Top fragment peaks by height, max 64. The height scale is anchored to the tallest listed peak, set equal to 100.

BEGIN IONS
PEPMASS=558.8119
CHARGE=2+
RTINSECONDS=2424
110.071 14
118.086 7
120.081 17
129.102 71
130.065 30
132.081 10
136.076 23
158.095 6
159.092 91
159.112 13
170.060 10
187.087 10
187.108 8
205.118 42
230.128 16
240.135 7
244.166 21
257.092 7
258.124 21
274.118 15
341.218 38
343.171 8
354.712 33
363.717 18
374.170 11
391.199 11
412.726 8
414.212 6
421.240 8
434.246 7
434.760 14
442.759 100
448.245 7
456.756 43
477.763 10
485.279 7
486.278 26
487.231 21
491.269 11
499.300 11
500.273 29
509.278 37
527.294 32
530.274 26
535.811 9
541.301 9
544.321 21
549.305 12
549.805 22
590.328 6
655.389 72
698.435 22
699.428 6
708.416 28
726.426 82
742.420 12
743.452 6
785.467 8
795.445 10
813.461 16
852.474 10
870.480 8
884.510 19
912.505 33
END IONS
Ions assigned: 118.09 y1, 205.12 y2, 391.20 y3, 590.33 y5, 343.17 b3, 414.21 b4, 527.29 b5, 655.39 b6, 726.43 b7, 363.72 b7^2+, 912.51 b8, 456.76 b8^2+, 500.27 b9^2+, 187.11 y2-H2O, 509.28 b5-H2O, 708.42 b7-H2O, 354.71 b7-H2O^2+, 448.25 b8-NH3^2+, 491.27 b9-H2O^2+, 499.30 a5, 698.44 a7, 884.51 a8, 549.81 precursor-H2O^2+, 230.13 internal AW-CO, 258.12 internal AW, 274.12 internal WS, 159.09 immonium W
Sequence: GERALKAWSV
Est. probability: 99%
PTMs: none | Precursor mass error: +0.5 ppm | Source protein: Albumin (ALB, P02769) | Taxon: Bos taurus | Precursor neutral mass: 1115.609 Da

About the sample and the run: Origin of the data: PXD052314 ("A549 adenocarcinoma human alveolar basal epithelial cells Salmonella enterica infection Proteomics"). Organisms in this study: Escherichia coli and Homo sapiens. Sample details: strain: A549; material: cells. Measurement was carried out with no protease digestion. These are HCD spectra acquired on Orbitrap Exploris 480.